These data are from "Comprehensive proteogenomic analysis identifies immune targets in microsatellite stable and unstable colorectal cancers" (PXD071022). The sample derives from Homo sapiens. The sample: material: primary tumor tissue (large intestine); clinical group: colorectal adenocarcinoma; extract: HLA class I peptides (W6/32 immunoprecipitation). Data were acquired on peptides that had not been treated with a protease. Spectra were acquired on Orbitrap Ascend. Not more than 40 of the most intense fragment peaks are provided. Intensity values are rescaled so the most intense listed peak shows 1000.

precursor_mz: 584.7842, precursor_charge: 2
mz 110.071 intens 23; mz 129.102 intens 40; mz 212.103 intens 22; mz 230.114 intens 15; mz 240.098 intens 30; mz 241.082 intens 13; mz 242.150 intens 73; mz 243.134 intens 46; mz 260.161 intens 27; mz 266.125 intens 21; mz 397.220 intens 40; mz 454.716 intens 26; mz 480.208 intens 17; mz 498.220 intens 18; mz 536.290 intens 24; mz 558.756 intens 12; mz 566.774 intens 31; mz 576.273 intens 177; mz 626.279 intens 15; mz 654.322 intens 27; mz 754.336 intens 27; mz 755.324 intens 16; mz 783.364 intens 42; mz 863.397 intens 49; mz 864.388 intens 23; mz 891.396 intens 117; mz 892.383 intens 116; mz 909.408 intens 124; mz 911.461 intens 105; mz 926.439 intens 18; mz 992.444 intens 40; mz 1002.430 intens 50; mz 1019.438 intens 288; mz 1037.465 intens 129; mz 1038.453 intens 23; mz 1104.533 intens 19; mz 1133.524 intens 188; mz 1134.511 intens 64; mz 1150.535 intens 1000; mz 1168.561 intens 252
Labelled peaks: [(110.071, "immonium H"), (230.114, "a2"), (240.098, "b2-H2O"), (241.082, "b2-NH3"), (242.150, "y2-H2O"), (243.134, "y2-NH3"), (260.161, "y2"), (266.125, "int(QH)"), (397.220, "y3"), (498.220, "b4-NH3"), (576.273, "precursor-NH3(2+)"), (626.279, "b5-H2O"), (654.322, "y5"), (754.336, "b6-H2O"), (755.324, "b6-NH3"), (783.364, "y6"), (891.396, "b7-H2O"), (892.383, "b7-NH3"), (909.408, "b7"), (911.461, "y7"), (1037.465, "b8"), (1168.561, "precursor")]
Assignment: QEKEEQHQL [secure, 99%]
PTMs: none | Elemental formula: C48H77N15O19 | Precursor error: +1.6 ppm | Bond coverage: 6 of 8 | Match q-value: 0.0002